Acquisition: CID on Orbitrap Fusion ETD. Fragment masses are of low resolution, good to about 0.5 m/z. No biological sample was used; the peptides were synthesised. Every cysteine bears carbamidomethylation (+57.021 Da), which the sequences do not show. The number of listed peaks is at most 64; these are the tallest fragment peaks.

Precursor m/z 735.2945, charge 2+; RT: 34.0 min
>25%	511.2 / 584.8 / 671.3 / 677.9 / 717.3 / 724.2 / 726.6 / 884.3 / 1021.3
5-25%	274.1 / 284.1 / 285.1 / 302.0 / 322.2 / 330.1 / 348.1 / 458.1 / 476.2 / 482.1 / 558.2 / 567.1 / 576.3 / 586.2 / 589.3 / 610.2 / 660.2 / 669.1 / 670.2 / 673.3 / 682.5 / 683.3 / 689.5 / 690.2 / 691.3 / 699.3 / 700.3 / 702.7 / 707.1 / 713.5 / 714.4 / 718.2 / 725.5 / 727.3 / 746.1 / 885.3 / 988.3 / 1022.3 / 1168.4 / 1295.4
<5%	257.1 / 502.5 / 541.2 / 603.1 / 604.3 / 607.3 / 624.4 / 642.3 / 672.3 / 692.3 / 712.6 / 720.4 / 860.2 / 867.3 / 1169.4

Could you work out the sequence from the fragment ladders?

The neutral mass of the precursor (m/z 735.2945, 2+) is 1468.574 Da.

y fragments, read from the C-terminus, starting with one water and one proton (19.018):
y2 322.2: +303.2 = perhaps F + R, or M(+15.99) + R (order unknown)
y3 482.1: +159.9 = C(+57.02)
y4 610.2: +128.1 = K/Q
y5 724.2: +114.0 = N
y6 884.3: +160.1 = C(+57.02)
y7 1021.3: +137.0 = H
y8 1168.4: +147.1 = F
End of the y ladder to MH+: 301.2 = perhaps D + W (order unknown)

b ions in order from the N-terminus, measured from a proton (1.007):
b2 302.0: +301.0 = perhaps D + W (order unknown)
b4 586.2: +284.2 = perhaps F + H, or H + M(+15.99), or K/Q + R (order unknown)
b5 746.1: +159.9 = C(+57.02)
b6 860.2: +114.1 = N
b7 988.3: +128.1 = K/Q
b9 1295.4: +307.1 = perhaps C(+57.02) + F, or C(+57.02) + M(+15.99) (order unknown)
Last b ion to MH+ minus water: 156.2 = R

Across the two ladders, b 1295.4 to the complement of y 322.2: 147.0 = F

Result: <301.0>FHCN(K/Q)CFR, incomplete where a mass is shown.

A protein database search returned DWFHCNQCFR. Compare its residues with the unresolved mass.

DW accounts for the 301.0 gap (calc. 301.106).
Total: 1468.576 Da calculated, 1468.574 Da from the precursor.

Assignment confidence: 0.99
Annotated peaks:
- y6, 884.3
- y7^2, 511.2
- y9^2, 677.9
- y8^2, 584.8
- y7, 1021.3
- parent-H2O^2, 726.6
- y5, 724.2
- b4, 586.2
- y7 M+1, 1022.3
- y6 M+1, 885.3
- parent-NH3^2, 727.3
- y3, 482.1
- y8, 1168.4
- b2, 302.0
- b7, 988.3
- y4, 610.2
- y5-NH3, 707.1
- a4, 558.2
- a2, 274.1
- b2-H2O, 284.1
- y2, 322.2
- b9, 1295.4
- b5, 746.1
- y6-NH3, 867.3
- b6, 860.2
- y8 M+1, 1169.4